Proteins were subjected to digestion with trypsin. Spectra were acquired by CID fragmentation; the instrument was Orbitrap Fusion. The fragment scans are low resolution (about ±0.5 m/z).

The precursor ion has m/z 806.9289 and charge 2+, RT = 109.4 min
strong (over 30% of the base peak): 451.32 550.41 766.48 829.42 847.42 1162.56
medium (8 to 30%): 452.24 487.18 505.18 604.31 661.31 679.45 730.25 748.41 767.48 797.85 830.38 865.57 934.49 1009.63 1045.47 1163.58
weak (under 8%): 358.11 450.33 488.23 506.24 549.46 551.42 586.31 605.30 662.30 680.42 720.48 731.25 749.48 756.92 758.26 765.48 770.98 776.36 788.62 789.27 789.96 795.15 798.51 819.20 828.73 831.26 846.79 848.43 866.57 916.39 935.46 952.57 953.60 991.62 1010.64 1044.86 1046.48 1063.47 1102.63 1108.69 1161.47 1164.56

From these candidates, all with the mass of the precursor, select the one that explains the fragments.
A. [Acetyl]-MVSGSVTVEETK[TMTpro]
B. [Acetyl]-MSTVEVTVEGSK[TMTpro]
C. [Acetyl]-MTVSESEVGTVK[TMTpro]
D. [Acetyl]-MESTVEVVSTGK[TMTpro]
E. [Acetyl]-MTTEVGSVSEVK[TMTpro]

Answer: E, [Acetyl]-MTTEVGSVSEVK[TMTpro]. Compare the matched b and y ions: 5 for A, 4 for B, 5 for C, 4 for D and 17 for E.

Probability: 99%
Fragment annotation:
- y(4), 766.48
- b(8)-18, 829.42
- y(1), 451.32
- b(11), 1162.56
- y(2), 550.41
- b(8), 847.42
- b(11) 13C, 1163.58
- b(8)-18 13C, 830.38
- y(7), 1009.63
- y(3), 679.45
- b(5), 604.31
- b(10)-18, 1045.47
- y(4) 13C, 767.48
- b(9), 934.49
- b(6), 661.31
- b(7), 748.41
- b(4), 505.18
- b(7)-18, 730.25
- y(1) 13C, 452.24
- b(4)-18, 487.18
- precursor-18^2+, 797.85
- y(5), 865.57
- b(8) 13C, 848.43
- y(2) 13C, 551.42
- y(6), 952.57
- y(8), 1108.69
- y(7) 13C, 1010.64
- b(6) 13C, 662.30
- b(10), 1063.47
- b(5) 13C, 605.30
- y(3) 13C, 680.42
- b(9)-18, 916.39
- b(9) 13C, 935.46
- b(4) 13C, 506.24
- y(5) 13C, 866.57
- b(7)-18 13C, 731.25
- b(3)-18, 358.11
- y(6) 13C, 953.60
- b(4)-18 13C, 488.23
- y(7)-18, 991.62
- b(5)-18, 586.31